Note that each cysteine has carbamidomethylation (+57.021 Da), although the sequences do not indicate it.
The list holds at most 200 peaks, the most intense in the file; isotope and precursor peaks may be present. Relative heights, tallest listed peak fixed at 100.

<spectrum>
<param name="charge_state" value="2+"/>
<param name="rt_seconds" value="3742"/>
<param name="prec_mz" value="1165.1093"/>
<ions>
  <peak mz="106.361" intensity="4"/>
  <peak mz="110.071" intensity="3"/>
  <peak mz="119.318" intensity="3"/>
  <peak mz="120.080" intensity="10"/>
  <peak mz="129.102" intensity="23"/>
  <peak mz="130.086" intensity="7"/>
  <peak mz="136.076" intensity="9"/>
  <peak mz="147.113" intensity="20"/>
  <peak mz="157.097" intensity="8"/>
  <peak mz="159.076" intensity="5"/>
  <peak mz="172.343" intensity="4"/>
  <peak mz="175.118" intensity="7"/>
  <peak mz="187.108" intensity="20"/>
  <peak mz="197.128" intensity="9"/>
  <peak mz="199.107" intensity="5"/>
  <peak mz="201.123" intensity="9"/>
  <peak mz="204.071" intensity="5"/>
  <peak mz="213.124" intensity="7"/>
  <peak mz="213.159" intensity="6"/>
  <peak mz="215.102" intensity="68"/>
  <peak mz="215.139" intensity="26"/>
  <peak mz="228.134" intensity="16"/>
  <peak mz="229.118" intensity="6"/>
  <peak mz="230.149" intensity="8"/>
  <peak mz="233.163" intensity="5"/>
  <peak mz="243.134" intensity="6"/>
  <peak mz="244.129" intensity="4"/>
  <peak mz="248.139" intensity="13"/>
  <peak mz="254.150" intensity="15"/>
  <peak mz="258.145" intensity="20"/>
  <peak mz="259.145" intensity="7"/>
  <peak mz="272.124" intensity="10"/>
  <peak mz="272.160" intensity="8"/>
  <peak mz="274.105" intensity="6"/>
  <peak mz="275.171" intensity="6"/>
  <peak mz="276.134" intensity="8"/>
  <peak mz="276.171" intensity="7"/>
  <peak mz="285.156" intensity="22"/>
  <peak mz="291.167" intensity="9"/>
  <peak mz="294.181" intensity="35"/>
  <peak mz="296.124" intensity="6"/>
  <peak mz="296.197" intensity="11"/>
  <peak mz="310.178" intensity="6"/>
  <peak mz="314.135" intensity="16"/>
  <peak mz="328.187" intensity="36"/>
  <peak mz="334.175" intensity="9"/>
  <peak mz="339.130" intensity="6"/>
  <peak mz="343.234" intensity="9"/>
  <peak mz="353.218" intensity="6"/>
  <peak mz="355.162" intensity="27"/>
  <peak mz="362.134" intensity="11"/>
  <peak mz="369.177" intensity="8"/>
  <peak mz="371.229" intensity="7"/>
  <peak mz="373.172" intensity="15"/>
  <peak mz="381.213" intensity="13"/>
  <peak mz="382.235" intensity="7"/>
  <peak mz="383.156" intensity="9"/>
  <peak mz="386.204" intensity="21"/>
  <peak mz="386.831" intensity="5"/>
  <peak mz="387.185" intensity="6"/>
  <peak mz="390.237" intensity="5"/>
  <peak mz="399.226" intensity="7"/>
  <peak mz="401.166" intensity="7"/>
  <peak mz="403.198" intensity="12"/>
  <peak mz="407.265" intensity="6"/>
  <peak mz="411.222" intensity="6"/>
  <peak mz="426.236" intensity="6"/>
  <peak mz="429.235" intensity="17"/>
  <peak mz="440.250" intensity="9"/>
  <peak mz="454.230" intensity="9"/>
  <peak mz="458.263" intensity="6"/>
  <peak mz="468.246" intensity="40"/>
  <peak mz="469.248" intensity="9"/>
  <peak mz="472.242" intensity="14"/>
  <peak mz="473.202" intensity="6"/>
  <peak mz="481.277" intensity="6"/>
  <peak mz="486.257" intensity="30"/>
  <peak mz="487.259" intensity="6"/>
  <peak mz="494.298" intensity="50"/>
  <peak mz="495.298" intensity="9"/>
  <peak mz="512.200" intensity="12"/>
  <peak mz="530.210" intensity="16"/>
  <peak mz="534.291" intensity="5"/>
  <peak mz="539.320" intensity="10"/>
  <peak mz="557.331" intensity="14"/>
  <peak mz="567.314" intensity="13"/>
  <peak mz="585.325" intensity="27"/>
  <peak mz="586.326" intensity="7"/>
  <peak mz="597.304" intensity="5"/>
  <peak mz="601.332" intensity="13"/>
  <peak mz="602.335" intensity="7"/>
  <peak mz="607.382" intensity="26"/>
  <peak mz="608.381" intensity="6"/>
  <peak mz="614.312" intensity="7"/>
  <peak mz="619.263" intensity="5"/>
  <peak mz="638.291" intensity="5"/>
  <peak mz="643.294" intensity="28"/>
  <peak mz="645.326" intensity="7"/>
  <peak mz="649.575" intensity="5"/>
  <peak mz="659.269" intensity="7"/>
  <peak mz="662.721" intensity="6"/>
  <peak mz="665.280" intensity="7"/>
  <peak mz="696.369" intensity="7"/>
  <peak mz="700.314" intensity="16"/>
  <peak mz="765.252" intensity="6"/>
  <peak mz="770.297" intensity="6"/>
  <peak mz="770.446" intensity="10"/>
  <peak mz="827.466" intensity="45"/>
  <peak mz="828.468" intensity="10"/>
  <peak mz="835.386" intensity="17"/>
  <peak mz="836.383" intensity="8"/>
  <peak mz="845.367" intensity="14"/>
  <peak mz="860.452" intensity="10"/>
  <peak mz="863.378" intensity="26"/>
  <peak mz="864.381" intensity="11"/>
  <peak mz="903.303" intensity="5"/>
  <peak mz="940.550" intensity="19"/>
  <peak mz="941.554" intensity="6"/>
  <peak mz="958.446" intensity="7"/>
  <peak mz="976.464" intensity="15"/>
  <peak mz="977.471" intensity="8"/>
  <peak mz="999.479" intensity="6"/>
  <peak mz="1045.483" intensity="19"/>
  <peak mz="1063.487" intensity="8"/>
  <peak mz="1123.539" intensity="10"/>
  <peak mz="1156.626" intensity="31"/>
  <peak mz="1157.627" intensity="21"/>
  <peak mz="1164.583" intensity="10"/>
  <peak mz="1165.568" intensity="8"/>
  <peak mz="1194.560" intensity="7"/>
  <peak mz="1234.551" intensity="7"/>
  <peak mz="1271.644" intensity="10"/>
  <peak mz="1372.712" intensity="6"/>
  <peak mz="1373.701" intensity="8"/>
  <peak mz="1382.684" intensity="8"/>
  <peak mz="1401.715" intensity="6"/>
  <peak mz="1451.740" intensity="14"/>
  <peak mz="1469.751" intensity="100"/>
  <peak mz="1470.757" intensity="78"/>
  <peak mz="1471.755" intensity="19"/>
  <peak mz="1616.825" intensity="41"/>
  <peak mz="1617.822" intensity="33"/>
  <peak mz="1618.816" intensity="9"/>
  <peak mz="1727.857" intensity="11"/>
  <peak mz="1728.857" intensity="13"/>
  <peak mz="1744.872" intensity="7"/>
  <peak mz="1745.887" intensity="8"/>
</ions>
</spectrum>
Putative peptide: DVLTGVQFPTDSELGYISIFK
Chance of being right: 90%
Formula: C108H165N23O34
Theoretical neutral mass: 2328.1889 Da
Precursor error: +6.5 ppm
Intensity explained: 67%
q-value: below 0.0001
Order not shown by the fragments: D1-V2, S12-E13
Labelled peaks: 120.08 F immonium | 129.10 y1-H2O | 130.09 y1-NH3 | 136.08 Y immonium | 147.11 y1 | 157.10 int(GV) | 159.08 int(TG) | 187.11 a2 | 197.13 int(LT-H2O) | 199.11 int(PT) | 201.12 int(IS) | 213.16 int(VL) | 215.10 b2 | 215.14 int(LT) | 228.13 int(VQ) | 243.13 int(EL) | 248.14 int(QF-CO) | 254.15 int(LTG-H2O) | 258.15 int(TGV) | 272.16 int(LTG) | 276.13 int(QF) | 276.17 y2-H2O | 285.16 int(GVQ) | 294.18 y2 | 296.12 int(PTD-H2O) | 310.18 b3-H2O | 314.14 int(PTD) | 328.19 b3 | 334.18 int(LGY) | 371.23 int(VLTG) | 386.20 int(TGVQ) | 387.19 int(SELG) | 390.24 y3-NH3 | 401.17 int(PTDS) | 407.27 y3 | 411.22 b4-H2O | 429.24 b4 | 458.26 a5 | 468.25 b5-H2O | 469.25 b5-H2O 13C | 486.26 b5 | 487.26 b5 13C | 494.30 y4 | 495.30 y4 13C | 530.21 int(PTDSE) | 557.33 a6 | 567.31 b6-H2O | 585.33 b6 | 586.33 b6 13C | 607.38 y5 | 608.38 y5 13C | 643.29 int(PTDSEL) | 770.45 y6 | 827.47 y7 | 828.47 y7 13C | 860.45 b8 | 940.55 y8 | 941.55 y8 13C | 1156.63 y10 | 1157.63 y10 13C | 1271.64 y11 | 1372.71 y12 | 1451.74 y13-H2O | 1469.75 y13 | 1470.76 y13 13C | 1471.76 y13 13C2 | 1616.83 y14 | 1617.82 y14 13C | 1618.82 y14 13C2 | 1727.86 y15-NH3 | 1728.86 y15-NH3 13C | 1744.87 y15 | 1745.89 y15 13C

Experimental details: Species: Prevotella intermedia ATCC 25611 = DSM 20706. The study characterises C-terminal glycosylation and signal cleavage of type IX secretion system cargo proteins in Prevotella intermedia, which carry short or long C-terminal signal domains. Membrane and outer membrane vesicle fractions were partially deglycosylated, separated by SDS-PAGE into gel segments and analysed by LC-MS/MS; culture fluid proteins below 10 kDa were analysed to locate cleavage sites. Sample details: strain: ATCC 25611; medium: brain-heart infusion and tryptic soy broth with hemin, vitamin K and cysteine; time: 24 h growth. The proteins underwent trypsin digestion. The instrument used was Orbitrap Fusion Lumos.